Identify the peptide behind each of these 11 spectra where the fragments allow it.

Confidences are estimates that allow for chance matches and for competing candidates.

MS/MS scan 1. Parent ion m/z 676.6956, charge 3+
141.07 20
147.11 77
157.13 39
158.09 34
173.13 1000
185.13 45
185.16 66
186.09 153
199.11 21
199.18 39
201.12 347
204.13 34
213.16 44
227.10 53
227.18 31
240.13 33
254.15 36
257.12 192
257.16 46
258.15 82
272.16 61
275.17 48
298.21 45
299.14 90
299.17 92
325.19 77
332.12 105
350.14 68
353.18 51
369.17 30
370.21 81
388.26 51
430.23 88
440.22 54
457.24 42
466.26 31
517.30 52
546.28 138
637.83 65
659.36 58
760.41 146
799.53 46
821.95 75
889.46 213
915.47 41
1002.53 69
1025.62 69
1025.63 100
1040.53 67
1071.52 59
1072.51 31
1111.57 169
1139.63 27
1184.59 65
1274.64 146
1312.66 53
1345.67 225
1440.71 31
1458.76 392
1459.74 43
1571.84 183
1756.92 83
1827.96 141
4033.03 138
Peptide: SLANALLAYATH(cam)IDELQK (confidence 0.60); or SLANALLAYATHID(cam)ELQK (confidence 0.15); or none of these (confidence 0.25)
Labelled peaks, taking the likeliest candidate: 147.11 (y1), 157.13 (int. LA-CO), 158.09 (int. AN-CO), 173.13 (a2), 185.13 (int. LA), 186.09 (int. AN), 199.18 (int. LL-CO), 201.12 (b2), 227.18 (int. LL), 254.15 (b3-H2O), 257.12 (int. ANA), 257.16 (y2-H2O), 258.15 (y2-NH3), 272.16 (b3), 275.17 (y2), 298.21 (int. ALL), 299.17 (int. LAN), 369.17 (b4-NH3), 370.21 (int. LANA), 388.26 (y3), 440.22 (b5-NH3), 457.24 (b5), 517.30 (y4), 637.83 (y10++), 821.95 (y14++), 1040.53 (y8), 1111.57 (y9), 1274.64 (y10), 1345.67 (y11), 1458.76 (y12), 1571.84 (y13), 1756.92 (y15), 1827.96 (y16)

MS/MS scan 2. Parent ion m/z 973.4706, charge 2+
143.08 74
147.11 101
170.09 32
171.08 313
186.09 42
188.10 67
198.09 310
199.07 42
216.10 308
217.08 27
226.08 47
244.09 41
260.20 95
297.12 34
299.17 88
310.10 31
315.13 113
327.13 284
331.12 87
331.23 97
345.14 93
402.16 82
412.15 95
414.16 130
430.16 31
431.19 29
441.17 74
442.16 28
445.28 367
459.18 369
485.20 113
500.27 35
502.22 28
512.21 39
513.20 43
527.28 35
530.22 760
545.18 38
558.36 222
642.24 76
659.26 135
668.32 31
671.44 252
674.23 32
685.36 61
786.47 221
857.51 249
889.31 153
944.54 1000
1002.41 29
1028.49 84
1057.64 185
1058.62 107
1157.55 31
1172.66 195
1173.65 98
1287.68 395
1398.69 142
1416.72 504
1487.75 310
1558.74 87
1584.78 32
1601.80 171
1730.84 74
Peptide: (cam)-ASENAEDDISADLLNAIK (confidence 0.55); or none of these (confidence 0.45)
Labelled peaks: 147.11 (y1), 186.09 (int. NA), 188.10 (a2), 198.09 (b2-H2O), 199.07 (int. SE-H2O), 216.10 (b2), 217.08 (int. SE), 226.08 (int. EN-H2O), 244.09 (int. EN), 260.20 (y2), 297.12 (int. ENA-H2O), 299.17 (int. LNA), 315.13 (int. ENA), 327.13 (b3-H2O), 331.12 (int. SEN), 331.23 (y3), 345.14 (b3), 402.16 (int. SENA), 430.16 (int. NAED), 431.19 (a4), 441.17 (b4-H2O), 442.16 (b4-NH3), 445.28 (y4), 459.18 (b4), 502.22 (a5), 512.21 (b5-H2O), 513.20 (b5-NH3), 530.22 (b5), 558.36 (y5), 642.24 (b6-NH3), 659.26 (b6), 671.44 (y6), 786.47 (y7), 857.51 (y8), 889.31 (b8), 944.54 (y9), 1002.41 (b9), 1287.68 (y12), 1416.72 (y13), 1487.75 (y14), 1584.78 (y15-NH3), 1601.80 (y15), 1730.84 (y16)

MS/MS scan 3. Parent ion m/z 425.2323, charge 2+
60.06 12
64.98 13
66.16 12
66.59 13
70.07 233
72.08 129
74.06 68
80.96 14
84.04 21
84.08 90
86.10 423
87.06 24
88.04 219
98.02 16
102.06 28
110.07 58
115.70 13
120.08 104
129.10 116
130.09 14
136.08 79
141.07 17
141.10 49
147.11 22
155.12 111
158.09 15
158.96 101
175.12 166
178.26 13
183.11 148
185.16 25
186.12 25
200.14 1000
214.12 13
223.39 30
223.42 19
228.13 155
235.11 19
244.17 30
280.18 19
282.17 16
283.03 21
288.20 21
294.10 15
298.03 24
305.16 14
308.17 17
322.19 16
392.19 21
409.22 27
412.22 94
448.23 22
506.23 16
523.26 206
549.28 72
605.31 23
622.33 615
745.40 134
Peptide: NIVNSFR (confidence 0.99)
Mods: none; Theoretical neutral mass: 848.4505 Da
Labelled peaks: 72.08 (imm. V), 86.10 (imm. L/I), 87.06 (a1), 120.08 (imm. F), 158.09 (y1-NH3), 175.12 (y1), 186.12 (int. VN-CO), 200.14 (a2), 214.12 (int. VN), 228.13 (b2), 235.11 (int. SF), 305.16 (y2-NH3), 322.19 (y2), 392.19 (y3-NH3), 409.22 (y3), 506.23 (y4-NH3), 523.26 (y4), 605.31 (y5-NH3), 622.33 (y5)

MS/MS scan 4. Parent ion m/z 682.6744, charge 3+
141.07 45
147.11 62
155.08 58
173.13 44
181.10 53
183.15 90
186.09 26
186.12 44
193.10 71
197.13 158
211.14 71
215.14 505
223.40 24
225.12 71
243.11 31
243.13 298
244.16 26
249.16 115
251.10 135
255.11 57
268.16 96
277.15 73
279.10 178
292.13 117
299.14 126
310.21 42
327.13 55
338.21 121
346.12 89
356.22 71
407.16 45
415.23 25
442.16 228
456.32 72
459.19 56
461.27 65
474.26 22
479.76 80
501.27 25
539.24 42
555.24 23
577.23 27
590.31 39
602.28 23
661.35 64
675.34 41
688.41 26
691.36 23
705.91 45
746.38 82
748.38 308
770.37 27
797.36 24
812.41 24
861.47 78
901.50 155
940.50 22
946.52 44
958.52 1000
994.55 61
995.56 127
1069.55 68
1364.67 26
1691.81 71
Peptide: ELLYYDYQPLSAEK(cam)EK (confidence 0.50); or ELLYYDYQPLSAEKE(cam)K (confidence 0.25); or none of these (confidence 0.25)
Labelled peaks, taking the likeliest candidate: 147.11 (y1), 183.15 (int. PL-CO), 211.14 (int. PL), 215.14 (a2), 225.12 (b2-H2O), 243.13 (b2), 249.16 (int. LY-CO), 251.10 (int. YD-CO), 277.15 (int. LY), 279.10 (int. YD), 292.13 (int. YQ), 299.14 (int. YY-CO), 327.13 (int. YY), 338.21 (b3-H2O), 356.22 (b3), 407.16 (int. DYQ), 442.16 (int. YYD), 461.27 (y3), 479.76 (y8++), 501.27 (b4-H2O), 555.24 (int. LYYD), 590.31 (y4), 661.35 (y5), 748.38 (y6), 797.36 (b6), 861.47 (y7), 940.50 (y8-H2O), 958.52 (y8), 1069.55 (y9-NH3), 1364.67 (y11)

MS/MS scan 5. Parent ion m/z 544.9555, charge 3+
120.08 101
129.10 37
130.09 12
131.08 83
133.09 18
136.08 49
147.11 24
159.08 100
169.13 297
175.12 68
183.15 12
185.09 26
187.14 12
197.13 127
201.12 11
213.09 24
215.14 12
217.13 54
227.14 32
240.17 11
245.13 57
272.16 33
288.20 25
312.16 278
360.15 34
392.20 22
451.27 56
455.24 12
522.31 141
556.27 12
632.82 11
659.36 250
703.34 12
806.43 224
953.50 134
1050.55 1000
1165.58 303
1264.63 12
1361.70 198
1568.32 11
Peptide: SAIPVDPFFHAYLR (confidence 0.99)
Mods: none; Theoretical neutral mass: 1631.8460 Da
Labelled peaks: 120.08 (imm. F), 131.08 (a2), 136.08 (imm. Y), 159.08 (b2), 169.13 (int. PV-CO), 175.12 (y1), 185.09 (int. DP-CO), 197.13 (int. PV), 213.09 (int. DP), 217.13 (int. PF-CO), 245.13 (int. PF), 272.16 (b3), 288.20 (y2), 312.16 (int. PVD), 360.15 (int. DPF), 392.20 (int. PFF), 451.27 (y3), 522.31 (y4), 556.27 (b10++), 632.82 (y10++), 659.36 (y5), 703.34 (int. PVDPFF), 806.43 (y6), 953.50 (y7), 1050.55 (y8), 1165.58 (y9), 1264.63 (y10), 1361.70 (y11)

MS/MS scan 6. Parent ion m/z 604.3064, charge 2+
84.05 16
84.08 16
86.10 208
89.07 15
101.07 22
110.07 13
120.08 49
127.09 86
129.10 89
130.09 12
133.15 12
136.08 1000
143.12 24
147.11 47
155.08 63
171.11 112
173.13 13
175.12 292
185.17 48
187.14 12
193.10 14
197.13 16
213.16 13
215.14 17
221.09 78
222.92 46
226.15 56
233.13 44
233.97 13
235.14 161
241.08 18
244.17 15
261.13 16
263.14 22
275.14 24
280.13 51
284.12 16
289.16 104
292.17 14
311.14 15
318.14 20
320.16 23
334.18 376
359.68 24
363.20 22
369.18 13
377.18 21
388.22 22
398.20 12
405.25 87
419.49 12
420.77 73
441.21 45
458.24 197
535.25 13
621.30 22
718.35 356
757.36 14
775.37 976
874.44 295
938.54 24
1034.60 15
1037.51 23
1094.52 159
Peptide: IGYVGPYPADR (confidence 0.99)
Mods: none; Theoretical neutral mass: 1206.6033 Da
Labelled peaks: 86.10 (imm. L/I), 127.09 (int. GP-CO), 136.08 (imm. Y), 143.12 (a2), 155.08 (int. GP), 171.11 (b2), 175.12 (y1), 193.10 (int. GY-CO), 221.09 (int. GY), 233.13 (int. PY-CO), 235.14 (int. YV-CO), 261.13 (int. PY), 263.14 (int. YV), 318.14 (int. GPY), 320.16 (int. GYV), 334.18 (b3), 359.68 (y6++), 377.18 (int. GYVG), 441.21 (y4-NH3), 458.24 (y4), 621.30 (y5), 718.35 (y6), 757.36 (y7-H2O), 775.37 (y7), 874.44 (y8), 1037.51 (y9), 1094.52 (y10)

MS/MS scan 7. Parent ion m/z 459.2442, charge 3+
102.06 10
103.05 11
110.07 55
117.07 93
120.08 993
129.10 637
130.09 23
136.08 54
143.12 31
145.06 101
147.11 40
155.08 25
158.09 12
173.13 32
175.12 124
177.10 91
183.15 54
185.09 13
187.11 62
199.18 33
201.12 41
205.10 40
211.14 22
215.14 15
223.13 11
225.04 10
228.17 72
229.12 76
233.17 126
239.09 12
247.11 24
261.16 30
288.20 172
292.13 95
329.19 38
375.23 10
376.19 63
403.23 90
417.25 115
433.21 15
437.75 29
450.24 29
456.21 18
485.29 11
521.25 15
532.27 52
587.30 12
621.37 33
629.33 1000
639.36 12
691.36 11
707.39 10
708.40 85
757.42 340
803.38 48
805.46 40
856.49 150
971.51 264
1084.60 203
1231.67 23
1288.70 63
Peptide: SGFLDVKPDELR (confidence 0.99)
Mods: none; Theoretical neutral mass: 1374.7143 Da
Labelled peaks: 102.06 (imm. E), 117.07 (a2), 120.08 (imm. F), 145.06 (b2), 158.09 (y1-NH3), 175.12 (y1), 177.10 (int. GF-CO), 201.12 (int. LD-CO), 205.10 (int. GF), 228.17 (int. VK), 229.12 (int. LD), 233.17 (int. FL-CO), 261.16 (int. FL), 288.20 (y2), 292.13 (b3), 376.19 (int. FLD), 417.25 (y3), 433.21 (int. GFLD), 532.27 (y4), 629.33 (y5), 757.42 (y6), 856.49 (y7), 971.51 (y8), 1084.60 (y9), 1231.67 (y10), 1288.70 (y11)

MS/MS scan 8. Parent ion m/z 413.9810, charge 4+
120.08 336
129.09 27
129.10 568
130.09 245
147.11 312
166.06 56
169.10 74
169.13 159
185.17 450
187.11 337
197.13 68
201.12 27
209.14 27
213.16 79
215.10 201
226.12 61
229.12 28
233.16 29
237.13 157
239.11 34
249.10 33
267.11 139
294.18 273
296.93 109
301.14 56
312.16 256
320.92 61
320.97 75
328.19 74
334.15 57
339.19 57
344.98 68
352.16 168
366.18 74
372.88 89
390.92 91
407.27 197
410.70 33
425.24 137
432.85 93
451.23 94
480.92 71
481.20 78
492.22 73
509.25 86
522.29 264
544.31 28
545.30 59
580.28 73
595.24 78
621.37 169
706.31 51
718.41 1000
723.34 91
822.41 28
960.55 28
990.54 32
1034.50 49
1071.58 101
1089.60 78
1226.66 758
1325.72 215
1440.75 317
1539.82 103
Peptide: LVDVHENKPVDLFK (confidence 0.99)
Mods: none; Theoretical neutral mass: 1651.8934 Da
Labelled peaks: 120.08 (imm. F), 129.10 (y1-H2O), 130.09 (y1-NH3), 147.11 (y1), 169.13 (int. PV-CO), 185.17 (a2), 187.11 (int. VD-CO), 197.13 (int. PV), 201.12 (int. DL-CO), 209.14 (int. VH-CO), 213.16 (b2), 215.10 (int. VD), 229.12 (int. DL), 237.13 (int. VH), 239.11 (int. HE-CO), 249.10 (int. HE-H2O), 267.11 (int. HE), 294.18 (y2), 312.16 (int. PVD), 328.19 (b3), 352.16 (int. DVH), 366.18 (int. VHE), 407.27 (y3), 425.24 (int. PVDL), 451.23 (int. VDVH), 480.92 (y12+++), 481.20 (int. DVHE), 509.25 (int. HENK), 522.29 (y4), 545.30 (y9++), 621.37 (y5), 718.41 (y6), 960.55 (y8), 1071.58 (y9-H2O), 1089.60 (y9), 1226.66 (y10), 1325.72 (y11), 1440.75 (y12), 1539.82 (y13)

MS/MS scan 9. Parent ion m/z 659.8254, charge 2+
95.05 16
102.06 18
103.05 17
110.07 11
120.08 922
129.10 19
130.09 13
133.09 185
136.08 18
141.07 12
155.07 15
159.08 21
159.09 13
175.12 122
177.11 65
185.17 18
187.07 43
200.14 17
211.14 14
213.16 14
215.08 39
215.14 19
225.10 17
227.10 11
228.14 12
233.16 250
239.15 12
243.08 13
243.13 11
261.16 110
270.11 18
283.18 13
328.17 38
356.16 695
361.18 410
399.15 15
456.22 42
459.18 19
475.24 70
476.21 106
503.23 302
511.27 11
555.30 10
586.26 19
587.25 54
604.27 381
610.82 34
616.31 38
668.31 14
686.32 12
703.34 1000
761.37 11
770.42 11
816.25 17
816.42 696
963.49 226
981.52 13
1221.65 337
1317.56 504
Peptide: C(pyrocam)VLFIVQDGER (confidence 0.75); or none of these (confidence 0.25)
Labelled peaks: 102.06 (imm. E), 120.08 (imm. F), 159.08 (int. GE-CO), 175.12 (y1), 185.17 (int. VL-CO), 187.07 (int. GE), 200.14 (int. VQ-CO), 213.16 (int. VL), 215.08 (a2), 228.14 (int. VQ), 233.16 (int. LF-CO), 243.08 (b2), 261.16 (int. LF), 328.17 (a3), 356.16 (b3), 361.18 (y3), 459.18 (y4-NH3), 475.24 (a4), 476.21 (y4), 503.23 (b4), 586.26 (y5-H2O), 587.25 (y5-NH3), 604.27 (y5), 616.31 (b5), 686.32 (y6-NH3), 703.34 (y6), 816.42 (y7), 963.49 (y8)

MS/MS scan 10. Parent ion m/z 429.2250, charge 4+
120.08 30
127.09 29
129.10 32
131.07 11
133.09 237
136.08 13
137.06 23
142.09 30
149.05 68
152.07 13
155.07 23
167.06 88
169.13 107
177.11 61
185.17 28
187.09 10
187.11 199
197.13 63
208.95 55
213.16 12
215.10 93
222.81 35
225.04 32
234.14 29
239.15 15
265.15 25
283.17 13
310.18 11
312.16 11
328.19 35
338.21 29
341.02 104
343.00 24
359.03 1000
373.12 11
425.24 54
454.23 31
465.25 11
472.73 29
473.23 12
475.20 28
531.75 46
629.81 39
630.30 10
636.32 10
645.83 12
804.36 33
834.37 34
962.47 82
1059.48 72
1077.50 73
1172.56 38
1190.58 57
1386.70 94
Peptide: DVIPVIDLLPFGYSK plus a calcium ion in place of two protons (+37.947 Da), site not determined (confidence 0.90)
Labelled peaks: 120.08 (imm. F), 129.10 (y1-H2O), 136.08 (imm. Y), 187.11 (a2), 215.10 (b2), 234.14 (y2), 310.18 (b3-H2O), 328.19 (b3), 425.24 (b4), 454.23 (y4), 636.32 (y11-H2O++), 1059.48 (y9-H2O), 1077.50 (y9), 1172.56 (y10-H2O), 1190.58 (y10), 1386.70 (y12)

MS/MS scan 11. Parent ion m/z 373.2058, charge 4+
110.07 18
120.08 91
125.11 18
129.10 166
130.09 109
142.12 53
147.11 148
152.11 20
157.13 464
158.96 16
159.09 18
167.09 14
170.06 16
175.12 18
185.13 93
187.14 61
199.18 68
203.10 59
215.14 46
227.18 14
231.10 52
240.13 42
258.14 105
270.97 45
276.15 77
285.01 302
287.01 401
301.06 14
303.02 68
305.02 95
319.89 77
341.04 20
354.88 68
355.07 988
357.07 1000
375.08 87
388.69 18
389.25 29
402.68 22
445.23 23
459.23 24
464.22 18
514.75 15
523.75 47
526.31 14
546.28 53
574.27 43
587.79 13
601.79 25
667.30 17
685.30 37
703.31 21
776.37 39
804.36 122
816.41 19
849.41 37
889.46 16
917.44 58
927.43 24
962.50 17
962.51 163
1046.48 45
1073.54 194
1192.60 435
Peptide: ALLTEIHEH(cam)LEK (confidence 0.35); or ALLTEIH(cam)EHLEK (confidence 0.30); or ALLTEIHE(cam)HLEK (confidence 0.05); or none of these (confidence 0.30)
Labelled peaks, taking the likeliest candidate: 110.07 (imm. H), 129.10 (y1-H2O), 130.09 (y1-NH3), 147.11 (y1), 157.13 (a2), 185.13 (b2), 258.14 (y2-H2O), 276.15 (y2), 389.25 (y3), 546.28 (y8++), 574.27 (int. IHEH(cam)), 587.79 (y9-H2O++), 849.41 (y6), 962.51 (y7), 1073.54 (y8-H2O), 1192.60 (y9)

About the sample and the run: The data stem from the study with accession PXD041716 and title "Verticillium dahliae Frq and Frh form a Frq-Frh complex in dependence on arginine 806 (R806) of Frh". In terms of species, the sample is from Verticillium dahliae JR2. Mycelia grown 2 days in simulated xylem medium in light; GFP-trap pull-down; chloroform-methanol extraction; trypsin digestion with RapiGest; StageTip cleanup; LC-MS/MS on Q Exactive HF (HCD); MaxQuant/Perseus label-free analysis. Cleavage enzyme: trypsin. Recorded on Q Exactive HF. The software merged each recognised isotope cluster into one peak at charge 1.